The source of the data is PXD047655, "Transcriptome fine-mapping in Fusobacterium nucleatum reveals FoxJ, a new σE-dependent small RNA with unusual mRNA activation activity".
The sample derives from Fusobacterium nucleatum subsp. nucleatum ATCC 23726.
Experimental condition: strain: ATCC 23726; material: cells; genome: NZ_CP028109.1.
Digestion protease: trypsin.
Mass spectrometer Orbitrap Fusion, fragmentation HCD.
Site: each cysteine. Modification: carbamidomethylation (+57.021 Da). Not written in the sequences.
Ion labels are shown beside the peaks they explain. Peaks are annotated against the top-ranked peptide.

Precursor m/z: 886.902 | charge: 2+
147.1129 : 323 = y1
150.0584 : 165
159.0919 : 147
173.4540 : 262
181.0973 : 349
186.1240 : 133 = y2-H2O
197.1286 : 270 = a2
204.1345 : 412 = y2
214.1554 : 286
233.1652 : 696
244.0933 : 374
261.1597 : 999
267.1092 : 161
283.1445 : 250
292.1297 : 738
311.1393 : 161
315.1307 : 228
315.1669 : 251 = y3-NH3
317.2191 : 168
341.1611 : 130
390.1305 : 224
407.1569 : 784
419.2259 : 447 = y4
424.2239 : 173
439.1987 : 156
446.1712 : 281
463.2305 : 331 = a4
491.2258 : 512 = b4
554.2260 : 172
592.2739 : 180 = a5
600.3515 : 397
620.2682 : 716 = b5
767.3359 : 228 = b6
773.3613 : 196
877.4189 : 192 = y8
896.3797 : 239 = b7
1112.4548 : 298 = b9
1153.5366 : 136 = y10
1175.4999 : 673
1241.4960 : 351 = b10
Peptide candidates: {"[Gln->pyro-Glu]-QLEHEFETDEISQGK": "99%"}
Modified residues: cyclisation to pyroglutamate on the N-terminus | Monoisotopic mass: 1771.7901 Da | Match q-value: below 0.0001 | From protein: TIGR00255 family protein (HMPREF0397_1846, D5RF61) | Position in protein: 231-245 | Species: Fusobacterium nucleatum | Measured neutral mass: 1771.789 Da